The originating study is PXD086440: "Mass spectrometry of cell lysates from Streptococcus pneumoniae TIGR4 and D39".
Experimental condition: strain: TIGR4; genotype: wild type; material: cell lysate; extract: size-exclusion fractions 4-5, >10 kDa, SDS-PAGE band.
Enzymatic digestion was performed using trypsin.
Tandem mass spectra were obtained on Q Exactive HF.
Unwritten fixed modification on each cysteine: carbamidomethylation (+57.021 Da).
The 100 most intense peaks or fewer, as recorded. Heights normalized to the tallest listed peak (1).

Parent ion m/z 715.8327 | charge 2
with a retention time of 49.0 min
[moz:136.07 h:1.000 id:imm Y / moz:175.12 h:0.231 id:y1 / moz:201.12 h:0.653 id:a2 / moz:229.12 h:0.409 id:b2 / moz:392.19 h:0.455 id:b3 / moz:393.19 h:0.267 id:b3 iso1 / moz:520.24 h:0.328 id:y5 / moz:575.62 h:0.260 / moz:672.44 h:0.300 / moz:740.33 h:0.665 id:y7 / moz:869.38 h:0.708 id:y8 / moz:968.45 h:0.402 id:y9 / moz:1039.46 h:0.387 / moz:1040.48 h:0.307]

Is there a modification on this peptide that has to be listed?
The answer is no.

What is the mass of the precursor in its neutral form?
Mass (neutral) 1429.651 Da, computed as (m/z − 1.00728) × 2.

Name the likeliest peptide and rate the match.
DLYAVEGYSSGNR (near certain)

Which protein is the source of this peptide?
Zinc metalloprotease ZmpB (zmpB, Q9L7Q2, Streptococcus pneumoniae), residues 1018 to 1030.

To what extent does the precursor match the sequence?
Error in ppm: +2.4 (calculated m/z 715.8310).

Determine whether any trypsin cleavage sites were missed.
Count: 0.